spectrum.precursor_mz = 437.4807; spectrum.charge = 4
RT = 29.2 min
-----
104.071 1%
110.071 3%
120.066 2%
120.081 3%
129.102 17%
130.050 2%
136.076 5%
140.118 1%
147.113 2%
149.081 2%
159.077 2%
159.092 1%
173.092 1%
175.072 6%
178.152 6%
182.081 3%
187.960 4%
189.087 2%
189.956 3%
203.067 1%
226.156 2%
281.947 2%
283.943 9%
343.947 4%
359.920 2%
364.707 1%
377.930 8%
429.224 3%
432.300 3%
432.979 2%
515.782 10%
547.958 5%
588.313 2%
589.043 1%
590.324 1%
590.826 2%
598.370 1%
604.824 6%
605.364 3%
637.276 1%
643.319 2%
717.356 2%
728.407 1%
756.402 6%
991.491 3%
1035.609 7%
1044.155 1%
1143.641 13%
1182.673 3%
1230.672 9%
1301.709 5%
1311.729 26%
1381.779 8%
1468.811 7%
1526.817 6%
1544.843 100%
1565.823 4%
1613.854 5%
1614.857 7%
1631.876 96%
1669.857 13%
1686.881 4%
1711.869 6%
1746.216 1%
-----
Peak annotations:
imm H 110.071
imm Y 136.076
AS internal 159.077
a2 175.072
y1 182.081
b2 203.067
precursor-H2O^4 432.979
y8^2 515.782
b7 717.356
y9 1143.641
y10 1230.672
y11 1301.709
y13 1544.843
b14 1565.823
y14-H2O 1613.854
y14-NH3 1614.857
y14 1631.876
Best hit: DSSRASLTRVHRQAY (99%)
PTMs: none
Elemental formula: C72H119N27O24
Calculated monoisotopic mass: 1745.8921 Da
Share of listed intensity explained: 58%
Bonds covered: 7 of 14
Precursor neutral mass: 1745.894 Da
Order taken from the database: S3-R4, T8-A14

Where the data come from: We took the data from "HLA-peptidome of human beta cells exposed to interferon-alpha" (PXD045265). Sample from Homo sapiens. Recorded for this sample: strain: ECN90 beta-cell line; material: pancreatic beta cells; treatment: interferon-alpha; fraction: odd HPLC fractions pool. The workflow contained no protease digestion step. Instrument | Q Exactive HF.